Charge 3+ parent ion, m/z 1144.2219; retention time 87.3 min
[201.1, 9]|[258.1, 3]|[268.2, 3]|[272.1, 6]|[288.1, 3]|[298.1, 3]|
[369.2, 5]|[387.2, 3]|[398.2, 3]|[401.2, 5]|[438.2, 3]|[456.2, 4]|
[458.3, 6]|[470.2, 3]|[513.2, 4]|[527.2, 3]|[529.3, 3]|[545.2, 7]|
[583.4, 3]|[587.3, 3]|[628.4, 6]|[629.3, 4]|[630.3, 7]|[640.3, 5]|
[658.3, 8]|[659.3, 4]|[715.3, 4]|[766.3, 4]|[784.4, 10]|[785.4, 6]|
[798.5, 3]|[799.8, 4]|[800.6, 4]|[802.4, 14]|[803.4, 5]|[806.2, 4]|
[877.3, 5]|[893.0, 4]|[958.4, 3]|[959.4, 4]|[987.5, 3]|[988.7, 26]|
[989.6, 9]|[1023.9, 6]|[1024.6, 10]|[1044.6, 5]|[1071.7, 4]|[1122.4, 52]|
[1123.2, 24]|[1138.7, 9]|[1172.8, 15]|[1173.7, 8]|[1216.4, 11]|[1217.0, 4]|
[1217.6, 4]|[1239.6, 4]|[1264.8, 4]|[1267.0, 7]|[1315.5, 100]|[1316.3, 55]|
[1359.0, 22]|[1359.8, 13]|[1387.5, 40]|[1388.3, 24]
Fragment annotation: y7 at 802.4, y8 2+ +L at 458.3, y9 +E at 1044.6, y18 2+ at 988.7, y21 2+ +PVA at 1122.4, y22 2+ +T at 1172.8, y23 2+ +S at 1216.4, y26 2+ +SPT at 1359.0, y27 2+ +G at 1387.5, b2 +AE at 201.1, b3 +A at 272.1, b4 +E at 401.2, b6 +SG at 545.2, b7 +L at 658.3, b8 +G at 715.3, y2-H2O at 258.1, y3-H2O at 387.2, b5-H2O at 470.2, b6-H2O at 527.2, b7-H2O at 640.3, b9-H2O at 784.4, a7 at 630.3, y25 2+ or b27 2+ at 1315.5, b7 isotope at 659.3, y7 isotope at 803.4
Possible identities:
- AEAESGLGSPTSTPVAPEALSSEMSELGARLEEK - highly likely
Mods: none
Elemental formula: C143H236N38O57S
Precursor mass error: -0.5 ppm
Bond coverage: 13 of 33
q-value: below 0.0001
From protein: Calmodulin-regulated spectrin-associated protein 3 (Camsap3, Q80VC9)
Position in protein: 578-611
Measured neutral mass: 3429.644 Da
Residues whose order the peaks leave open: A1-E2, S5-G6, S9-T11, P14-A16, P17-S25, G28-K34

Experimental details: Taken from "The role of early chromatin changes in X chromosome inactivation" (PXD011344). The sample is from Mus musculus. Proteins were subjected to digestion with trypsin. Acquisition: HCD on Orbitrap Fusion. Fragment masses are of low resolution, good to about 0.5 m/z.